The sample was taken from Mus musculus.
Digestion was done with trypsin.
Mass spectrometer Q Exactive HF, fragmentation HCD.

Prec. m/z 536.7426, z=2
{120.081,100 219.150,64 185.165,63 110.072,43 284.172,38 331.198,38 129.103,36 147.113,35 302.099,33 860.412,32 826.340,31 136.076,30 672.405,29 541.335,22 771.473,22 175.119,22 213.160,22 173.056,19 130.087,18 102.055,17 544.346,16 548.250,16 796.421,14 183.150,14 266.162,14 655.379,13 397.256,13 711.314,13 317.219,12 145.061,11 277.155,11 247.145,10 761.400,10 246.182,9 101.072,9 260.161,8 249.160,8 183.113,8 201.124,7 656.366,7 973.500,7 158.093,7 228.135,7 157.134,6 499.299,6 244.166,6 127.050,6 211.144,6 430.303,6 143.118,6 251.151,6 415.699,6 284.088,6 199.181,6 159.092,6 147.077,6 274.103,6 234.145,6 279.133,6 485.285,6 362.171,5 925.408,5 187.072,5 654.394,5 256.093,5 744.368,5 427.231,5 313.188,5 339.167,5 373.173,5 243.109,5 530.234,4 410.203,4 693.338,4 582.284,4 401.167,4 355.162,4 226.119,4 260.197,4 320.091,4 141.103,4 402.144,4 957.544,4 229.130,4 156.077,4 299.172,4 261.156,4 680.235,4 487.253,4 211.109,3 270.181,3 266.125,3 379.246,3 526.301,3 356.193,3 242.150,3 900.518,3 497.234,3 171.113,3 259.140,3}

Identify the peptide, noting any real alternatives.
FVDYC[Trioxidation]LHK (confidence 90%)

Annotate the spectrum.
y1: 147.113
y2: 284.172
y3: 397.256
y4: 548.250
y5: 711.314
y6: 826.340
y7: 925.408
b2: 247.145
b3: 362.171
y1-H2O: 129.103
y1-NH3: 130.087
y2-H2O: 266.162
y3-H2O: 379.246
a2: 219.150
C[Trioxidation]LH internal: 402.144
imm H: 110.072
imm F: 120.081
imm Y: 136.076

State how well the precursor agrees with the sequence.
The m/z calculates to 536.7420, so the error is +1.0 ppm.

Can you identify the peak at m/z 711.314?
The signal at m/z 711.314 is annotated y5: the last 5 residues (YCLHK), charge 1+.

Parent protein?
Serine/threonine-protein kinase TAO3 (Taok3, Q8BYC6), residues 253 to 260.

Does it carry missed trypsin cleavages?
It has none.